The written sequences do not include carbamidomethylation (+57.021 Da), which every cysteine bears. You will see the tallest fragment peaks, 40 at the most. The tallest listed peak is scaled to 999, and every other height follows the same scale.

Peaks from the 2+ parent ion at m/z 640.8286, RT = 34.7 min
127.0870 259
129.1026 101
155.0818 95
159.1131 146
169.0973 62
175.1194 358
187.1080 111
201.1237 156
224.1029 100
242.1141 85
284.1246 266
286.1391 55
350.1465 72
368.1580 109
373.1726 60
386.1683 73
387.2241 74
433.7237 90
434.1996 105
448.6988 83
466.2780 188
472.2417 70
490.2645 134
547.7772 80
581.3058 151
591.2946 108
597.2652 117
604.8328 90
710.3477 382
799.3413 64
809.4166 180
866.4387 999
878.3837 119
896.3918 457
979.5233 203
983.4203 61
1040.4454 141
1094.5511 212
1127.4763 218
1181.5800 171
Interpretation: VSDLGVEDYKR
Reliability: almost certain, 99%
PTMs: none; Calculated monoisotopic mass: 1279.6408 Da; Matched intensity: 61%; Precursor neutral mass: 1279.643 Da; Order taken from the database: Y9-K10
What each peak is: 159.1131 (a2) | 169.0973 (b2-H2O) | 175.1194 (y1) | 187.1080 (b2) | 284.1246 (b3-H2O) | 286.1391 (DLG internal) | 373.1726 (SDLG internal) | 433.7237 (y7++) | 466.2780 (y3) | 472.2417 (b5) | 490.2645 (y8++) | 547.7772 (y9++) | 581.3058 (y4) | 591.2946 (y10++) | 710.3477 (y5) | 809.4166 (y6) | 866.4387 (y7) | 979.5233 (y8) | 1094.5511 (y9) | 1181.5800 (y10)

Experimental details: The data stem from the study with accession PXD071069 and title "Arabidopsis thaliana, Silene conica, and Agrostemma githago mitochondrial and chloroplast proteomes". Conditions of this sample: organism: Arabidopsis thaliana; strain: Col-0; material: purified chloroplasts from rosette leaves; time: about 9 weeks after sowing; medium: potting mix, short day (10 h light); extract: PreOmics iST lysis, S-trap tryptic digest. Digestion of the proteins employed trypsin. The mass spectrometer used was Q Exactive HF, with HCD as the fragmentation method.